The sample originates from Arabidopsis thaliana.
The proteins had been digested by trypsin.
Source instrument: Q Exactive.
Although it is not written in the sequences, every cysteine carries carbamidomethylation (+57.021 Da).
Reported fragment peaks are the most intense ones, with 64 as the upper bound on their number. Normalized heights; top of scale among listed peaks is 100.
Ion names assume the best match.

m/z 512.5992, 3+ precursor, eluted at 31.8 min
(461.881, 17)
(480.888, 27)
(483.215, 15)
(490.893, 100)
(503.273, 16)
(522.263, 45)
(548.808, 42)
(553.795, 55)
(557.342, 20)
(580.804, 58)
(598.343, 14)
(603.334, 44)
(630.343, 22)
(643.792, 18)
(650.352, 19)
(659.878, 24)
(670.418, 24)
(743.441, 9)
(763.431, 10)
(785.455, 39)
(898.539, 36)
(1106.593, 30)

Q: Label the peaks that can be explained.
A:
y10-CH4SO++	548.808
y5+	557.342
y10++	580.804
y11-CH4SO++	598.343
y11++	630.343
y7+	785.455
y8+	898.539

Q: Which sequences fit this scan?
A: EFVDM[+15.9949]LDLKPGQK
Chance of being right: 99%

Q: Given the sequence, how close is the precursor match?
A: The calculated m/z comes out at 512.5973, for an error of +3.7 ppm.

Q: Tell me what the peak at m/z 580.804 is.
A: That's y10++ at m/z 580.804, in other words the last 10 residues (DMLDLKPGQK), charge 2+.